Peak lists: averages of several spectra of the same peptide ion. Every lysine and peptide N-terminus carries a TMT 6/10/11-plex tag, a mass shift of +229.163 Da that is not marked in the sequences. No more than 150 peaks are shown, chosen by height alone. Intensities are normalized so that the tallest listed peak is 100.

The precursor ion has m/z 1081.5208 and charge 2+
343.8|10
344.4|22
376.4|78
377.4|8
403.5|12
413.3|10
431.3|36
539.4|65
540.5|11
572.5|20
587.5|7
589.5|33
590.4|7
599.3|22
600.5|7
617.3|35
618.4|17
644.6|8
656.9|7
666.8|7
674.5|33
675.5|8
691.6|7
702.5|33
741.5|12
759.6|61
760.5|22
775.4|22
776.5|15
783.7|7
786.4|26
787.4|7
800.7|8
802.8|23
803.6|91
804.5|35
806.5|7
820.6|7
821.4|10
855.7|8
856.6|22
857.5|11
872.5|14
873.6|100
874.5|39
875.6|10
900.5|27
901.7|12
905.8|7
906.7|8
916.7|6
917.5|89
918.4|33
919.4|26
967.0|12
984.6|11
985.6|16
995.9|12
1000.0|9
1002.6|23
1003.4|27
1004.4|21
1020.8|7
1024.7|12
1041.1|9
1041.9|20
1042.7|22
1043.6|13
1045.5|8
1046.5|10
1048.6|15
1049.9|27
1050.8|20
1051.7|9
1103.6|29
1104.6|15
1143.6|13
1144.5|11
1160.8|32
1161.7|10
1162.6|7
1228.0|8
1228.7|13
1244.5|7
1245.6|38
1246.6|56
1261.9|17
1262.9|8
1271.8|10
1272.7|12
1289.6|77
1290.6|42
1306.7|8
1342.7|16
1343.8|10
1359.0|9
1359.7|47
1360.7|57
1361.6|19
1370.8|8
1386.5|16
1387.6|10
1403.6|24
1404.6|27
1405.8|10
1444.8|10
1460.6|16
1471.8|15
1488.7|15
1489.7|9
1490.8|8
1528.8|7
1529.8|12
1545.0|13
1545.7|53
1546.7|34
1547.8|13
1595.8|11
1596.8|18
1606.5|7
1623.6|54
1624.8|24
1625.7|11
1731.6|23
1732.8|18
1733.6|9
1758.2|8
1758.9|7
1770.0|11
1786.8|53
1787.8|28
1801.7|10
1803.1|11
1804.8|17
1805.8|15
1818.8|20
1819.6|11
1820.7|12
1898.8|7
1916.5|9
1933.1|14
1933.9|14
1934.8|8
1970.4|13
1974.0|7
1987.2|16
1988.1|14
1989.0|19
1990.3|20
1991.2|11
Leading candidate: NSWGENWGENGYYK
How sure: 99%
Chemical formula: C93[13C]8H138N22[15N]2O29 | Theoretical neutral mass: 2161.0271 Da | Backbone bonds with an ion: 13 of 13 | Source protein: Cysteine proteinase 1 (CCP1, Q10716) | Protein's organism: Zea mays
Matched peaks:
344.4 b1
376.4 y1
377.4 y1 isotope
413.3 b2-18
431.3 b2
539.4 y2
540.5 y2 isotope
589.5 a3
599.3 b3-18
617.3 b3
618.4 b3 isotope
674.5 b4
675.5 b4 isotope
702.5 y3
741.5 y4-18
759.6 y4
760.5 y4 isotope
775.4 a5
786.4 b5-17
787.4 b5-17 isotope
803.6 b5
804.5 b5 isotope
855.7 y5-18
873.6 y5
874.5 y5 isotope
900.5 b6-17
901.7 b6-17 isotope
917.5 b6
918.4 b6 isotope
984.6 y6-18
985.6 y6-17
1002.6 y6
1103.6 b7
1104.6 b7 isotope
1143.6 b8-17
1144.5 b8-17 isotope
1160.8 b8
1161.7 b8 isotope
1245.6 y8
1272.7 b9-17
1289.6 b9
1290.6 b9 isotope
1342.7 y9-17
1343.8 y9-17 isotope
1359.7 y9
1403.6 b10
1460.6 b11
1488.7 y10
1489.7 y10 isotope
1528.8 y11-17
1545.7 y11
1546.7 y11 isotope
1623.6 b12
1758.9 a13
1786.8 b13
1787.8 b13 isotope
1818.8 y13
1819.6 y13 isotope

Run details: Sample species: Zea mays. The data were collected using CID fragmentation. Expect fragment mass errors of up to 0.5 m/z.